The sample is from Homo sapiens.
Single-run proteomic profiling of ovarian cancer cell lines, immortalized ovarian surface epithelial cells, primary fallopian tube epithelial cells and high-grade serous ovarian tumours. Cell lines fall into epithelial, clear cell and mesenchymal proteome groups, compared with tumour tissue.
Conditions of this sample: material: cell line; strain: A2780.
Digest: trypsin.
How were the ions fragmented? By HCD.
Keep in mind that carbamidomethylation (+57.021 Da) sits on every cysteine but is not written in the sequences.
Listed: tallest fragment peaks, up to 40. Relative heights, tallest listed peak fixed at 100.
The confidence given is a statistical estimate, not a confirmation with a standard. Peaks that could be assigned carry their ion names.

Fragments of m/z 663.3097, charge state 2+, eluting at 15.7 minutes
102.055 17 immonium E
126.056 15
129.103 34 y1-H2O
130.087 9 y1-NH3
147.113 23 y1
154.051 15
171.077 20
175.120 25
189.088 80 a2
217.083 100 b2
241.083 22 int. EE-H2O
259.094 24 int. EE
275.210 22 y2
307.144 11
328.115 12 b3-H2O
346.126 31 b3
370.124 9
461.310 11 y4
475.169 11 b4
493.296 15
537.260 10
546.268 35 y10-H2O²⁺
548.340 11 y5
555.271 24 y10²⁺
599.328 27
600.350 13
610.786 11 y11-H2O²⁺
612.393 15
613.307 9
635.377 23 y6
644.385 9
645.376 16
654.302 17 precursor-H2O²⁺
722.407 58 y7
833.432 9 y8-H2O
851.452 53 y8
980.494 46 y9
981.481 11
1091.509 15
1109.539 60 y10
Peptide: SEEEQ(+0.98)SSSSVKK
Chance of being right: 0.99
PTMs: deamidation on Q5
Molecular formula: C52H88N14O26
Theoretical neutral mass: 1324.5994 Da
Precursor mass error: +4.1 ppm
Intensity explained: 76%
Backbone bonds with an ion: 9 of 11
Protein: Heterogeneous nuclear ribonucleoproteins C1/C2 (HNRNPC, P07910)
Position in protein: 233-244
Organism: Homo sapiens
Residues the ladder does not order: S1-E2, S9-V10